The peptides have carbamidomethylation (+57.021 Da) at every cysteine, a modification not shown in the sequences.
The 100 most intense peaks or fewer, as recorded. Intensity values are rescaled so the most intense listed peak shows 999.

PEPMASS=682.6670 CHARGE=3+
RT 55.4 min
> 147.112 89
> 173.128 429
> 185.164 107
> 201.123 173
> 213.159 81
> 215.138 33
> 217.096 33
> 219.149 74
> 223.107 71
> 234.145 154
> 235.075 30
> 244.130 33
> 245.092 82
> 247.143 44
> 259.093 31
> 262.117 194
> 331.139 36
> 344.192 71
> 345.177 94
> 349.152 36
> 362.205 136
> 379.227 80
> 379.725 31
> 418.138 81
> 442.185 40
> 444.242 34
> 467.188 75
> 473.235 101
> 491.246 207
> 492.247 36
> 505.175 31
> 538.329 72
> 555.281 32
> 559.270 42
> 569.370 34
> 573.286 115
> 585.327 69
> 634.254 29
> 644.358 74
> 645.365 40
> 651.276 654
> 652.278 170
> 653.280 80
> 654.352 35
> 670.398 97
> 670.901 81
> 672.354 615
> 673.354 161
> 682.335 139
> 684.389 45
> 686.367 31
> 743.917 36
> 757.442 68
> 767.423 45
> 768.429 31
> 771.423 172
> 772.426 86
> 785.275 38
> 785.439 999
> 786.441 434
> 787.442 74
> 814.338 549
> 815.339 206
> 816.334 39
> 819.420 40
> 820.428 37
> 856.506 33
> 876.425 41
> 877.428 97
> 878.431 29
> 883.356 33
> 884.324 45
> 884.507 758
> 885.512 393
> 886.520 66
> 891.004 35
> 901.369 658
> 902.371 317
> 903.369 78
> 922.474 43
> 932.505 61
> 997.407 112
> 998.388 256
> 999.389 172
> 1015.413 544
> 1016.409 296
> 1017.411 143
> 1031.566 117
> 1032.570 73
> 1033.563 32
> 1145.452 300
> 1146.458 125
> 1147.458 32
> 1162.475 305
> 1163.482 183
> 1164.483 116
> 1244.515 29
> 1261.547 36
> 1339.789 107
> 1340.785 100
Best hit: LSDKEVLVFNSYCEQSK (confidence 99%)
Formula: C89H140N22O31S
Precursor mass error: +0.8 ppm
Matched intensity: 84%
Bonds covered: 14 of 16
Protein match: Apolipophorins (100120378, A0A7M7G5E8)
Protein positions: 2053-2069
Taxon: Nasonia vitripennis
Measured neutral mass: 2044.979 Da
Residues whose order the peaks leave open: L1-S2, D3-K4
Annotated peaks: y1 +K at 147.112 | y2 +S at 234.145 | y3 +Q at 362.205 | y4 +E at 491.246 | y5 +C at 651.276 | y6 +Y at 814.338 | y7 +S at 901.369 | y8 +N at 1015.413 | y9 +F at 1162.475 | y10 +V at 1261.547 | b2 +LS at 201.123 | b4 +DK at 444.242 | b5 +E at 573.286 | b6 +V at 672.354 | b7 +L at 785.439 | b8 +V at 884.507 | b9 +F at 1031.566 | y3-H2O at 344.192 | y3-NH3 at 345.177 | y4-H2O at 473.235 | y5-NH3 at 634.254 | y7-H2O at 883.356 | y7-H2O^2 at 442.185 | y8-H2O at 997.407 | y8-NH3 at 998.388 | y9-NH3 at 1145.452 | y10-NH3 at 1244.515 | b5-H2O at 555.281 | b7-H2O at 767.423 | a2 at 173.128 | a6 at 644.358 | a7 at 757.442 | a8 at 856.506 | int. VL-CO at 185.164 | int. VL at 213.159 | int. VF-CO at 219.149 | int. DK at 244.130 | int. VF at 247.143 | int. FN at 262.117 | int. FNS-H2O at 331.139 | int. FNS at 349.152 | int. CEQ at 418.138 | y4 iso1 at 492.247 | a6 iso1 at 645.365 | y5 iso1 at 652.278 | y5 iso2 at 653.280 | b6 iso1 at 673.354 | b7-H2O iso1 at 768.429 | b7 iso1 at 786.441 | b7 iso2 at 787.442 | y6 iso1 at 815.339 | b8 iso1 at 885.512 | b8 iso2 at 886.520 | y7 iso1 at 902.371 | y7 iso2 at 903.369 | y8-NH3 iso1 at 999.389 | y8 iso1 at 1016.409 | y8 iso2 at 1017.411 | b9 iso1 at 1032.570 | y9-NH3 iso1 at 1146.458 | y9-NH3 iso2 at 1147.458 | y9 iso1 at 1163.482 | y9 iso2 at 1164.483

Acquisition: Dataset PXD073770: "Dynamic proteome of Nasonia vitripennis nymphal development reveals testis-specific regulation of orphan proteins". The sample originates from Nasonia vitripennis. The proteins were cleaved with trypsin. Source instrument: Q Exactive HF.